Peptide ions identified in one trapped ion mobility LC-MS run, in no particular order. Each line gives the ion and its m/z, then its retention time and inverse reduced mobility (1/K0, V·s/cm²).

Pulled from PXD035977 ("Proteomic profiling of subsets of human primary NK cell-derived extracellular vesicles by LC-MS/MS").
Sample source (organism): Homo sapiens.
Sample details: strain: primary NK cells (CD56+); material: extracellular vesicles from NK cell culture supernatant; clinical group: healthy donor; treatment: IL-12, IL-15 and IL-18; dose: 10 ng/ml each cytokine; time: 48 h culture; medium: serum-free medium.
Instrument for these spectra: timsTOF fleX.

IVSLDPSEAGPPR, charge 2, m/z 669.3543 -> 1/K0 0.938, RT 22.7 min
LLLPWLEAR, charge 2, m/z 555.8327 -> 1/K0 0.907, RT 48.1 min
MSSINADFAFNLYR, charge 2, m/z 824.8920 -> 1/K0 1.054, RT 42.9 min
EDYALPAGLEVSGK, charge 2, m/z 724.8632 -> 1/K0 1.005, RT 30.5 min
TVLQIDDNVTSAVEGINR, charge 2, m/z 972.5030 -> 1/K0 1.148, RT 38.2 min
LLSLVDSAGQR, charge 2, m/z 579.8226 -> 1/K0 0.876, RT 24.0 min
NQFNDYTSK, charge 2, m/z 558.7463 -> 1/K0 0.888, RT 10.6 min
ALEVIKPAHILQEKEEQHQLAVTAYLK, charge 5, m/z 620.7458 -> 1/K0 0.938, RT 31.0 min
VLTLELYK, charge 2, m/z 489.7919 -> 1/K0 0.860, RT 29.9 min
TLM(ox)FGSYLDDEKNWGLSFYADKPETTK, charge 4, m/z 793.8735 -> 1/K0 1.025, RT 44.1 min
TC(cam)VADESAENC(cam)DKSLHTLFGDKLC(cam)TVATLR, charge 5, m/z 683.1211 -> 1/K0 0.924, RT 33.3 min
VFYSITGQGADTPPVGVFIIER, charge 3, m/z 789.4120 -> 1/K0 1.062, RT 52.2 min
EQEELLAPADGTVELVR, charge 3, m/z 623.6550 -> 1/K0 0.930, RT 36.4 min
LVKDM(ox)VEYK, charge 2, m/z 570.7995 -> 1/K0 0.892, RT 9.2 min
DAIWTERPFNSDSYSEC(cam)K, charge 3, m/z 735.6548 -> 1/K0 0.905, RT 28.8 min
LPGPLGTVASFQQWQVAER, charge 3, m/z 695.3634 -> 1/K0 0.931, RT 47.9 min
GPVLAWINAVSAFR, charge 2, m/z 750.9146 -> 1/K0 1.020, RT 54.8 min
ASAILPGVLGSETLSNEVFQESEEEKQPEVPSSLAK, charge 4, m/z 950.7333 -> 1/K0 1.114, RT 48.1 min
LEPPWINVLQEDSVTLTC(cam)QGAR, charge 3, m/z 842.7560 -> 1/K0 1.044, RT 55.0 min
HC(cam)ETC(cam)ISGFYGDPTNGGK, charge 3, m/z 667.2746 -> 1/K0 0.912, RT 19.3 min
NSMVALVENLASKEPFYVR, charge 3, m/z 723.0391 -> 1/K0 0.989, RT 52.3 min
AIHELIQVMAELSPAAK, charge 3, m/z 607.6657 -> 1/K0 0.865, RT 44.6 min
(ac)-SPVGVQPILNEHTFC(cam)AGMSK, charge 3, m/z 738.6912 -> 1/K0 0.962, RT 30.1 min
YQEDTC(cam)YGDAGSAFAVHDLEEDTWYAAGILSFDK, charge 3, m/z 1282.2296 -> 1/K0 1.232, RT 58.2 min
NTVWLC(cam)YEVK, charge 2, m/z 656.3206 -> 1/K0 0.969, RT 29.9 min
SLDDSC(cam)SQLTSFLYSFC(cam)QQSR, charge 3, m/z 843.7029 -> 1/K0 1.064, RT 53.9 min
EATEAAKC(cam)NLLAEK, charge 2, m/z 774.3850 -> 1/K0 1.054, RT 12.1 min
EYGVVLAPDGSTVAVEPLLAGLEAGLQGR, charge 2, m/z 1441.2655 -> 1/K0 1.274, RT 61.4 min
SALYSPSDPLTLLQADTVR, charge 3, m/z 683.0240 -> 1/K0 0.937, RT 49.4 min
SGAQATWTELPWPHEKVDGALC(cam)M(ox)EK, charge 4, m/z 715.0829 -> 1/K0 0.884, RT 33.3 min
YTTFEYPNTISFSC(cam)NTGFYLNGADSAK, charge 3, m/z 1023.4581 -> 1/K0 1.119, RT 47.3 min
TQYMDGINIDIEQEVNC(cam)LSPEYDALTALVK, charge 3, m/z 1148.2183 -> 1/K0 1.154, RT 61.7 min
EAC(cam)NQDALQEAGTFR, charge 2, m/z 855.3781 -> 1/K0 1.057, RT 21.1 min
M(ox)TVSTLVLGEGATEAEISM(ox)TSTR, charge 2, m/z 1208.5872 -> 1/K0 1.263, RT 34.0 min
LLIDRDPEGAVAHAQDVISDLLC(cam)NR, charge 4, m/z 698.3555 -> 1/K0 0.941, RT 52.4 min
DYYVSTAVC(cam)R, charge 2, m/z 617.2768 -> 1/K0 0.911, RT 19.7 min
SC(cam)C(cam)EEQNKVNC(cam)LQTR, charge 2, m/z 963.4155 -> 1/K0 1.099, RT 9.2 min